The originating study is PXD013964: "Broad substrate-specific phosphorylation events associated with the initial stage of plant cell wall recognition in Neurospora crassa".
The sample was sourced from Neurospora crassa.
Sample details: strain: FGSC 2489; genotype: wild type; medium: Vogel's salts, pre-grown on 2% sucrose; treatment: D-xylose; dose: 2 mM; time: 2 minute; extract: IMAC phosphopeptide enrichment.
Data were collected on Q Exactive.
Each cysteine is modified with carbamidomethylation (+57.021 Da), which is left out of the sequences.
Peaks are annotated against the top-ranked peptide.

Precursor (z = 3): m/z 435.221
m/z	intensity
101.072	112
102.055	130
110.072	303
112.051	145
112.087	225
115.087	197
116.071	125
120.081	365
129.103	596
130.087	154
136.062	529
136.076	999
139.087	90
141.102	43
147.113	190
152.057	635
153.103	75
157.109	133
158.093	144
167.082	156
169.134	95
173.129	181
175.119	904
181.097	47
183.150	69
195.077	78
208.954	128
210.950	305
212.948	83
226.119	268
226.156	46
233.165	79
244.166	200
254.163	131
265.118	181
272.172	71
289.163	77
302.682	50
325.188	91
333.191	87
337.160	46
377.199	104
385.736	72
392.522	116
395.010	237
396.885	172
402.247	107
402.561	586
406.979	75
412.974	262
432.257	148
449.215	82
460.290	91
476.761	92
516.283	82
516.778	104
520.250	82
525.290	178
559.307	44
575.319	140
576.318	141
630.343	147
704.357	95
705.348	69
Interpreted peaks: 112.087: R-NH3 immonium; 157.109: y1-H2O; 158.093: y1-NH3; 175.119: y1; 254.163: b2; 289.163: y2; 402.247: y3; 402.561: p-H3PO4^3+; 476.761: y8-H3PO4^2+; 516.283: b9-H3PO4^2+; 516.778: b9-H3PO4^2+ M+1; 525.290: y9-H3PO4^2+; 630.343: y5
Matches:
#1 RPPS[Phospho]RPMLNR, 0.99
Mods: phosphorylation on S4
Molecular formula: C51H91N20O16PS
Calculated mass: 1302.6380 Da
Bonds covered: 5 of 9
Observed mass: 1302.641 Da